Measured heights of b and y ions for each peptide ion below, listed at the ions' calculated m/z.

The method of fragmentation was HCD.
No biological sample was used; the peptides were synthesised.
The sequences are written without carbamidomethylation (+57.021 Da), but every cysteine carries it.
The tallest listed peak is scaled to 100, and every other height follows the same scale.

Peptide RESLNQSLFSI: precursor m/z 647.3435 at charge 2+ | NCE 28
928.485 = 100 <b8>
1075.553 = 85 <b9>
219.134 = 68 <y2>
815.401 = 27 <b7>
132.102 = 20 <y1>
366.202 = 13 <y3>
1162.585 = 12 <b10>
728.369 = 11 <b6>
408.204 = 10 <b7^2+>
581.796 = 9 <b10^2+>
486.267 = 9 <b4>
538.280 = 7 <b9^2+>
464.746 = 7 <b8^2+>
600.310 = 7 <b5>
364.688 = 4 <b6^2+>

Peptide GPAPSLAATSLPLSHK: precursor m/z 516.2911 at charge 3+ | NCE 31
581.341 = 100 <y5>
155.081 = 50 <b2>
226.119 = 26 <b3>
661.377 = 25 <y13^2+>
291.174 = 21 <y5^2+>
781.457 = 20 <y7>
882.504 = 19 <y8>
953.541 = 17 <y9>
371.204 = 13 <y3>
1024.579 = 12 <y10>
523.287 = 11 <b6>
694.425 = 10 <y6>
594.325 = 10 <b7>
284.172 = 9 <y2>
696.896 = 8 <y14^2+>
665.362 = 7 <b8>
484.288 = 6 <y4>
853.441 = 5 <b10>
1224.695 = 4 <y12>
569.335 = 4 <y11^2+>
1137.663 = 3 <y11>
612.851 = 3 <y12^2+>
147.113 = 3 <y1>
347.716 = 2 <y6^2+>
441.756 = 2 <y8^2+>
477.274 = 2 <y9^2+>
512.793 = 2 <y10^2+>
766.409 = 2 <b9>
410.203 = 1 <b5>
323.171 = 1 <b4>
966.525 = 1 <b11>
391.232 = 1 <y7^2+>

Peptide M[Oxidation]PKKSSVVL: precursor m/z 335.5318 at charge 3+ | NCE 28
132.102 = 100 <y1>
387.713 = 18 <b7^2+>
774.418 = 16 <b7>
675.349 = 7 <b6>
231.170 = 6 <y2>
588.317 = 6 <b5>
245.095 = 5 <b2>
437.247 = 5 <b8^2+>
501.285 = 5 <b4>
373.190 = 4 <b3>

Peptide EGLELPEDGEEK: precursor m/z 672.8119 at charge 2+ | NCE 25
803.342 = 100 <y7>
916.426 = 25 <y8>
1045.468 = 14 <y9>
429.198 = 13 <b4>
300.155 = 8 <b3>
542.282 = 8 <b5>
187.071 = 6 <b2>
402.175 = 5 <y7^2+>
462.219 = 5 <y4>
458.717 = 4 <y8^2+>
276.155 = 2 <y2>
579.780 = 2 <y10^2+>

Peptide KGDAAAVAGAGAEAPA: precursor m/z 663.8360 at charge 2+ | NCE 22
258.145 = 100 <y3>
1069.527 = 85 <b13>
535.267 = 14 <b13^2+>
619.312 = 10 <b15^2+>
741.389 = 5 <b9>
613.330 = 4 <b7>
869.448 = 4 <b11>
586.283 = 3 <y7>
714.342 = 2 <y9>
435.227 = 2 <b11^2+>
443.225 = 2 <b5>
458.225 = 1 <y5>
187.108 = 1 <y2>
884.447 = 1 <y11>
372.188 = 1 <b4>
301.151 = 1 <b3>
1140.564 = 1 <b14>
684.367 = 1 <b8>
186.124 = 1 <b2>

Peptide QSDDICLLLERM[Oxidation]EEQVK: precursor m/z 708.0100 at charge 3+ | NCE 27
782.397 = 100 <y12^2+>
645.840 = 28 <y10^2+>
589.298 = 23 <y9^2+>
838.939 = 21 <y13^2+>
953.966 = 15 <y15^2+>
997.482 = 12 <y16^2+>
147.113 = 12 <y1>
896.453 = 11 <y14^2+>
532.756 = 7 <y8^2+>
216.098 = 5 <b2>
468.234 = 4 <y7^2+>
374.240 = 3 <y3>
246.181 = 3 <y2>
503.282 = 3 <y4>
559.236 = 2 <b5>
632.325 = 2 <y5>
945.435 = 2 <b8>
1064.504 = 2 <y8>
331.125 = 1 <b3>

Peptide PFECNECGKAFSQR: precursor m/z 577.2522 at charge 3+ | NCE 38
608.315 = 100 <y5>
537.278 = 55 <y4>
793.432 = 47 <y7>
953.462 = 40 <y8>
390.210 = 34 <y3>
678.793 = 26 <y11^2+>
245.128 = 22 <b2>
175.119 = 21 <y1>
816.848 = 19 <y13^2+>
743.314 = 17 <y12^2+>
1082.505 = 16 <y9>
1196.548 = 16 <y10>
736.410 = 15 <y6>
374.171 = 12 <b3>
477.235 = 11 <y8^2+>
303.178 = 10 <y2>
598.777 = 9 <y10^2+>
1356.578 = 8 <y11>
534.202 = 5 <b4>
648.245 = 5 <b5>
670.774 = 4 <b11^2+>
777.287 = 4 <b6>
368.709 = 3 <y6^2+>
541.756 = 3 <y9^2+>
597.239 = 2 <b10^2+>
397.219 = 2 <y7^2+>
1340.540 = 1 <b11>

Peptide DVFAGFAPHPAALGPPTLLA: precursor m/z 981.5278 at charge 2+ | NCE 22
937.004 = 100 <b19^2+>
880.462 = 77 <b18^2+>
823.920 = 29 <b17^2+>
611.376 = 28 <y6>
708.335 = 28 <b7>
1254.720 = 23 <y13>
637.298 = 23 <b6>
668.398 = 21 <y7>
1351.679 = 19 <b14>
1294.658 = 17 <b13>
362.171 = 14 <b3>
874.480 = 14 <y18^2+>
1325.758 = 14 <y14>
433.208 = 12 <b4>
490.230 = 12 <b5>
1181.574 = 9 <b12>
765.427 = 8 <y16^2+>
781.482 = 8 <y8>
800.946 = 8 <y17^2+>
773.396 = 7 <b16^2+>
724.870 = 6 <b15^2+>
514.324 = 5 <y5>
1110.537 = 5 <b11>
203.139 = 4 <y2>
942.447 = 4 <b9>
1020.609 = 3 <y11>
316.223 = 3 <y3>
736.917 = 3 <y15^2+>
215.103 = 3 <b2>
1529.848 = 3 <y16>
852.519 = 3 <y9>
1157.668 = 2 <y12>
627.864 = 1 <y13^2+>
676.343 = 1 <b14^2+>
1448.732 = 1 <b15>

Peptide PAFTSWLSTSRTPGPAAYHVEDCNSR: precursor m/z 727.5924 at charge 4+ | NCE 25
913.758 = 100 <y24^3+>
169.097 = 70 <b2>
831.052 = 53 <y22^3+>
864.735 = 51 <y23^3+>
937.437 = 39 <y25^3+>
702.320 = 30 <y19^3+>
802.042 = 30 <y21^3+>
740.015 = 27 <y20^3+>
316.166 = 26 <b3>
879.362 = 20 <y7>
780.294 = 18 <y6>
508.714 = 16 <y8^2+>
677.002 = 15 <b19^3+>
786.847 = 14 <y14^2+>
417.213 = 12 <b4>
710.025 = 12 <b20^3+>
536.225 = 9 <y4>
673.310 = 9 <y18^3+>
1016.421 = 7 <y8>
946.471 = 6 <b18^2+>
668.338 = 6 <b12^2+>
504.245 = 6 <b5>
791.382 = 6 <b22^3+>
690.325 = 6 <b6>
803.409 = 5 <b7>
1052.977 = 5 <y19^2+>
651.252 = 5 <y5>
1009.461 = 5 <y18^2+>
837.370 = 4 <y15^2+>
175.119 = 4 <y1>
590.246 = 4 <y9^2+>
709.810 = 4 <y12^2+>
1109.519 = 4 <y20^2+>
617.814 = 3 <b11^2+>
524.900 = 2 <y14^3+>
625.765 = 2 <y10^2+>
639.627 = 2 <y17^3+>

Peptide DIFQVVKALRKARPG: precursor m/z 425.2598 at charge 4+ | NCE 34
597.893 = 100 <y11^2+>
548.359 = 47 <y10^2+>
661.923 = 25 <y12^2+>
498.825 = 24 <y9^2+>
165.100 = 22 <y3^2+>
490.640 = 18 <y13^3+>
434.777 = 14 <y8^2+>
441.617 = 4 <y12^3+>
229.118 = 4 <b2>
399.259 = 4 <y7^2+>
173.092 = 3 <y2>
528.325 = 3 <y5>
528.335 = 3 <y14^3+>
398.931 = 2 <y11^3+>
365.908 = 2 <y10^3+>
735.457 = 1 <y13^2+>
400.230 = 1 <y4>
332.886 = 1 <y9^3+>
329.193 = 1 <y3>
342.717 = 1 <y6^2+>

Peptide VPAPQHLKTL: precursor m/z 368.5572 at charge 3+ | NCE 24
502.798 = 100 <y9^2+>
418.753 = 55 <y7^2+>
454.272 = 28 <y8^2+>
836.499 = 27 <y7>
233.150 = 10 <y2>
611.388 = 6 <y5>
361.245 = 6 <y3>
474.329 = 4 <y4>
197.128 = 3 <b2>
132.102 = 3 <y1>
907.536 = 3 <y8>
306.197 = 2 <y5^2+>
739.446 = 1 <y6>
370.227 = 1 <y6^2+>
436.261 = 1 <b8^2+>
493.277 = 1 <b5>
315.672 = 1 <b6^2+>
268.166 = 1 <b3>
630.336 = 1 <b6>